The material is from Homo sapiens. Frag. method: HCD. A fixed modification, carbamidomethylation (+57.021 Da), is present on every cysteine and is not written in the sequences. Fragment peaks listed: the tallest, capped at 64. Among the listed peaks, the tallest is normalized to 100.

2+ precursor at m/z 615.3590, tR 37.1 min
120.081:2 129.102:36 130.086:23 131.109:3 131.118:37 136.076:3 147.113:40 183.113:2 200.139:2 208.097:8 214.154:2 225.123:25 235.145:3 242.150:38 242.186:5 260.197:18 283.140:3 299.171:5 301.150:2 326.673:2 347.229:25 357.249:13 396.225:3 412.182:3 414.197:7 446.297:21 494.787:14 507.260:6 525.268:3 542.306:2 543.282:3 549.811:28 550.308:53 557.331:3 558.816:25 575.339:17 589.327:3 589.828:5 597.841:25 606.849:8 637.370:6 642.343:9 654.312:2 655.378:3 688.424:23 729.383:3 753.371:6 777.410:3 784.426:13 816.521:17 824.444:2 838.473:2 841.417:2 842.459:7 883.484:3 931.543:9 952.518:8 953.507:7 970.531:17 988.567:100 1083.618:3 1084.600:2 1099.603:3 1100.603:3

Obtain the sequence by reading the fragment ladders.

The precursor ion at m/z 615.3590 carries charge 2+, so its neutral mass is 1228.703 Da.

y series, read from the C-terminus, starting from water plus a proton (19.018):
y1 147.113: +128.095 = K
y2 260.197: +113.084 = L/I
y3 347.229: +87.032 = S
y4 446.297: +99.068 = V
y5 575.339: +129.042 = E
y6 688.424: +113.085 = L/I
y7 816.521: +128.097 = K
y8 931.543: +115.022 = D
y9 988.567: +57.024 = G
Subtracting the last y ion from MH+: 241.14 = possibly L/I + Q

From a start of one proton (1.007), the b ions read from the N-terminal end:
b2 242.150: +241.143 = possibly L/I + Q
b3 299.171: +57.021 = G
b4 414.197: +115.026 = D
b6 655.378: +241.181 = possibly K + L/I
b7 784.426: +129.048 = E
b8 883.484: +99.058 = V
From the end of the b ladder to the whole peptide (MH+, less water): 328.22 = an unresolved gap

The steps fix [241.143 Da]GDKLEVSLK, where a mass stands for residues that they leave open. Read L as L or I.

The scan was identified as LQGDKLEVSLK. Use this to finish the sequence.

Gap 241.143 -> LQ (241.143)
Whole peptide: calculated 1228.703 Da, measured 1228.703.

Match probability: 0.99
Ions assigned: y1 (147.113), y2 (260.197), y3 (347.229), y4 (446.297), y5 (575.339), y6 (688.424), y7 (816.521), y8 (931.543), y9 (988.567), y9 2+ (494.787), y10 2+ (558.816), b2 (242.150), b3 (299.171), b4 (414.197), b6 (655.378), b7 (784.426), b8 (883.484), b10 2+ (542.306), y1-H2O (129.102), y1-NH3 (130.086), y2-H2O (242.186), y5-H2O (557.331), y10-NH3 (1099.603), y10-H2O 2+ (549.811), y10-NH3 2+ (550.308), b2-NH3 (225.123), b5-NH3 (525.268), b6-H2O (637.370), b9-H2O (952.518), a2 (214.154), parent-NH3 2+ (606.849), int(GDK) (301.150), y10-NH3 iso1 (1100.603)